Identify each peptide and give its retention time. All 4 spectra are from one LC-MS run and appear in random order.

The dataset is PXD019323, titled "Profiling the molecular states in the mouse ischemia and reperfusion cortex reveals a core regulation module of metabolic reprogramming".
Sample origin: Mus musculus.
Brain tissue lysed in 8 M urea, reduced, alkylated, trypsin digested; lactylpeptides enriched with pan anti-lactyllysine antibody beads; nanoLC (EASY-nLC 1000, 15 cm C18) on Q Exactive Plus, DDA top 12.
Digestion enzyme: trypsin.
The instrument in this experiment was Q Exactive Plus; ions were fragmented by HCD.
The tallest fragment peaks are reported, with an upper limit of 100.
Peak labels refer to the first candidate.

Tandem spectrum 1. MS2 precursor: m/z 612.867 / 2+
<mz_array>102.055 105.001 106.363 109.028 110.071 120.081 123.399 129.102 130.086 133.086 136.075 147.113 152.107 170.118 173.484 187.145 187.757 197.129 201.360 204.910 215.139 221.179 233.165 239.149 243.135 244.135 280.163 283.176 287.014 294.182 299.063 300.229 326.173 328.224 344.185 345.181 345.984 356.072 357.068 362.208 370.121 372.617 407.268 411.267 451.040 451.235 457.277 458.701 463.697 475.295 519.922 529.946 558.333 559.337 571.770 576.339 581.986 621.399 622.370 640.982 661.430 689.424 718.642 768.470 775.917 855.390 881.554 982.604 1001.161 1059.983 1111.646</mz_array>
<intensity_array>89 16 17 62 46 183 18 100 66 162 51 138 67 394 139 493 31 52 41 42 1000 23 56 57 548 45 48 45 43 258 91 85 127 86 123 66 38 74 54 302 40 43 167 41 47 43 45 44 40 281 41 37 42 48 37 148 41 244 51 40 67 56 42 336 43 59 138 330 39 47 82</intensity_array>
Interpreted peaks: y(1) +K 147.113 | y(2) +F 294.182 | y(3) +I 407.268 | y(4) +K(hib) 621.399 | y(5) +F 768.470 | y(6) +L 881.554 | y(7) +T 982.604 | y(8) +E 1111.646 | b(2) +LE 243.135 | b(3) +T 344.185 | y(1)-H2O 129.102 | y(1)-NH3 130.086 | b(3)-H2O 326.173 | b(7)-H2O++ 457.277 | a(2) 215.139 | internal K(hib)I-CO 300.229 | internal K(hib)I 328.224 | internal FK(hib) 362.208 | internal LFK(hib) 475.295 | internal TLFK(hib) 576.339 | immonium E 102.055 | immonium F 120.081
Candidate sequences:
1. LETLFK(hib)IFK - probable, 90%
Elution time: 45.7 minutes

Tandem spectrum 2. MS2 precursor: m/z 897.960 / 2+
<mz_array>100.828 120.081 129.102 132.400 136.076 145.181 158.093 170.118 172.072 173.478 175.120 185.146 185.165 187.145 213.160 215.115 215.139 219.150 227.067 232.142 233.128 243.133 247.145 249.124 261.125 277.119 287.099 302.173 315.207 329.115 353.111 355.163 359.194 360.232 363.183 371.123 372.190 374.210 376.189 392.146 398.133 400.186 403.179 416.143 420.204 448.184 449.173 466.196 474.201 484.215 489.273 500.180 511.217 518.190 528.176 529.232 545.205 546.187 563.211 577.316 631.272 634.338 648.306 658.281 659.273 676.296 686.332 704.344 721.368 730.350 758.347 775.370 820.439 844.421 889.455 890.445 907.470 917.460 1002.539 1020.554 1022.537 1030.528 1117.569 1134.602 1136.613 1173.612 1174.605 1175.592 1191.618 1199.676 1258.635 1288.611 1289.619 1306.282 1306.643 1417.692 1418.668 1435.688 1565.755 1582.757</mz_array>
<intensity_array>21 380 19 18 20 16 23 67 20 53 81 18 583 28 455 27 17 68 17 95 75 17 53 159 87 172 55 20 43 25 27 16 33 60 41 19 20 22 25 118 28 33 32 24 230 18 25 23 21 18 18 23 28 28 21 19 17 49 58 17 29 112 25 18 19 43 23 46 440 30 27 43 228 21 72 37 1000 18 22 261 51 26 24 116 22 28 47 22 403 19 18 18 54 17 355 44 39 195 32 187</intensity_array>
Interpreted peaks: y(1) +R 175.120 | y(2) +G 232.142 | y(3) +M 363.183 | y(4) +G 420.204 | y(5) +K(hib) 634.338 | y(6) +S 721.368 | y(7) +V 820.439 | y(8) +S 907.470 | y(9) +I 1020.554 | y(10) +N 1134.602 | y(11) +G 1191.618 | y(12) +D 1306.643 | y(13) +E 1435.688 | y(14) +F 1582.757 | b(2) +IV 213.160 | b(3) +F 360.232 | b(4) +E 489.273 | b(7) +DGN 775.370 | y(1)-NH3 158.093 | y(2)-NH3 215.115 | y(4)-NH3 403.179 | y(6)-NH3 704.344 | y(8)-NH3 890.445 | y(9)-H2O 1002.539 | y(10)-NH3 1117.569 | y(11)-H2O 1173.612 | y(12)-NH3 1289.619 | y(13)-H2O 1417.692 | y(13)-NH3 1418.668 | a(2) 185.165 | parent-NH3++ 889.455 | internal GN 172.072 | internal VF-CO 219.150 | internal VF 247.145 | internal FE-CO 249.124 | internal FE 277.119 | internal DGN 287.099 | internal SK(hib) 302.173 | internal SK(hib)G 359.194 | internal GNIS 372.190 | internal VFE 376.189 | internal FED 392.146 | internal DGNI 400.186 | internal EDGN 416.143 | immonium F 120.081
Candidate sequences:
1. IVFEDGNISVSK(hib)GMGR - probable, 90%
Elution time: 31.3 minutes

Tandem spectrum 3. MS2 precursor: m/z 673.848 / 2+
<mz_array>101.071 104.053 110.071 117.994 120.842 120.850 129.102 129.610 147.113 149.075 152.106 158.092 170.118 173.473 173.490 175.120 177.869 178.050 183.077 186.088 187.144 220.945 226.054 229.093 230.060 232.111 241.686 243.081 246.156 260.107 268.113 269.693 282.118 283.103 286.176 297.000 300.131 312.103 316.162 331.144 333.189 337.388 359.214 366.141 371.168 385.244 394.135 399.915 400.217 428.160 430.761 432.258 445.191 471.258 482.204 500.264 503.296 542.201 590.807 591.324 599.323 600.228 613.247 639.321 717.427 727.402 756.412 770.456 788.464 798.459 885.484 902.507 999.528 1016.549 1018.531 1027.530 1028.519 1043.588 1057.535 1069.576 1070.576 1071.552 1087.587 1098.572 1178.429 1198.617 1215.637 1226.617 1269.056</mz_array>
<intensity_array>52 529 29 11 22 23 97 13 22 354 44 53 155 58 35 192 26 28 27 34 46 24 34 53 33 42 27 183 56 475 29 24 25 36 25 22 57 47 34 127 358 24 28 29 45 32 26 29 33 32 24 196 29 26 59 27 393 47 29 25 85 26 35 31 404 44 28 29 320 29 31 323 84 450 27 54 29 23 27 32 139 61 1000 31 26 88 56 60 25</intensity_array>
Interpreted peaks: y(1) +R 175.120 | y(2) +A 246.156 | y(3) +S 333.189 | y(4) +V 432.258 | y(5) +A 503.296 | y(6) +K(hib) 717.427 | y(6)++ 359.214 | y(7) +A 788.464 | y(8) +N 902.507 | y(9) +N 1016.549 | y(10) +A 1087.587 | y(11) +Q 1215.637 | b(2) +MQ 260.107 | b(3) +A 331.144 | b(4) +N 445.191 | y(1)-NH3 158.092 | y(3)-NH3 316.162 | y(7)-H2O 770.456 | y(8)-NH3 885.484 | y(9)-NH3 999.528 | y(9)-NH3++ 500.264 | y(10)-H2O 1069.576 | y(11)-NH3 1198.617 | y(11)-H2O++ 599.323 | b(2)-NH3 243.081 | b(4)-NH3 428.160 | b(5)-NH3 542.201 | a(2) 232.111 | internal AN 186.088 | internal NN 229.093 | internal AK(hib) 286.176 | internal ANN 300.131 | internal ANNA 371.168 | internal K(hib)AV 385.244 | internal NAK(hib) 400.217 | internal NAK(hib)A 471.258 | immonium Q 101.071 | immonium M 104.053
Candidate sequences:
1. MQANNAK(hib)AVSAR - probable, 90%
Elution time: 10.1 minutes

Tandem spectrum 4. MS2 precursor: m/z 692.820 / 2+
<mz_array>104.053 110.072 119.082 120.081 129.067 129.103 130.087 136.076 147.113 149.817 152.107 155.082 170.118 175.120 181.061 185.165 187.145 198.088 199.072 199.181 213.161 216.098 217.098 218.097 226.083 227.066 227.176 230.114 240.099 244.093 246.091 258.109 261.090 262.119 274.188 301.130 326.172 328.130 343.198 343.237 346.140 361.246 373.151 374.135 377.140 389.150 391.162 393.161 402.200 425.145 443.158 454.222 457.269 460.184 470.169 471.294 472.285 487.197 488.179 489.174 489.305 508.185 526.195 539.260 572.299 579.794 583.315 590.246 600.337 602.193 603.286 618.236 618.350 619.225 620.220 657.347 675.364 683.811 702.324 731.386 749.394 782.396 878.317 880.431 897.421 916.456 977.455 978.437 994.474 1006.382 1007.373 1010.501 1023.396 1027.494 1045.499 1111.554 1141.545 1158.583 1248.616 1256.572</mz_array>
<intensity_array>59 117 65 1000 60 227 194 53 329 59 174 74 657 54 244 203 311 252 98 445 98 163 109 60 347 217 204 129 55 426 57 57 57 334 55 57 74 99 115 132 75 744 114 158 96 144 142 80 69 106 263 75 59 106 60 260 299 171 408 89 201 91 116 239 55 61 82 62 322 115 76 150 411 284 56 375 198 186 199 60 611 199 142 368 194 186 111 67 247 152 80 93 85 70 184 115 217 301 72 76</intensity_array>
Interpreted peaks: y(1) +K 147.113 | y(2) +K(hib) 361.246 | y(3) +Q 489.305 | y(4) +E 618.350 | y(5) +M 749.394 | y(6) +M 880.431 | y(7) +N 994.474 | y(8) +F 1141.545 | y(9) +D 1256.572 | b(2) +QD 244.093 | b(3) +F 391.162 | y(1)-H2O 129.103 | y(1)-NH3 130.087 | y(2)-H2O 343.237 | y(3)-H2O 471.294 | y(3)-NH3 472.285 | y(4)-H2O 600.337 | y(5)-H2O 731.386 | y(7)-NH3 977.455 | b(2)-H2O 226.083 | b(2)-NH3 227.066 | b(3)-H2O 373.151 | b(3)-NH3 374.135 | b(4)-H2O 487.197 | b(4)-NH3 488.179 | b(5)-H2O 618.236 | b(5)-NH3 619.225 | b(7)-H2O 878.317 | b(8)-H2O 1006.382 | b(8)-NH3 1007.373 | a(2) 216.098 | parent-H2O++ 683.811 | internal NM-CO 218.097 | internal EQ-CO 230.114 | internal EQ-H2O 240.099 | internal NM 246.091 | internal EQ 258.109 | internal ME 261.090 | internal FN 262.119 | internal QK(hib) 343.198 | internal MEQ 389.150 | internal FNM 393.161 | internal DFNM 508.185 | internal MEQK(hib) 603.286 | immonium M 104.053 | immonium F 120.081
Candidate sequences:
1. QDFNMMEQK(hib)K - probable, 90%
Elution time: 20.9 minutes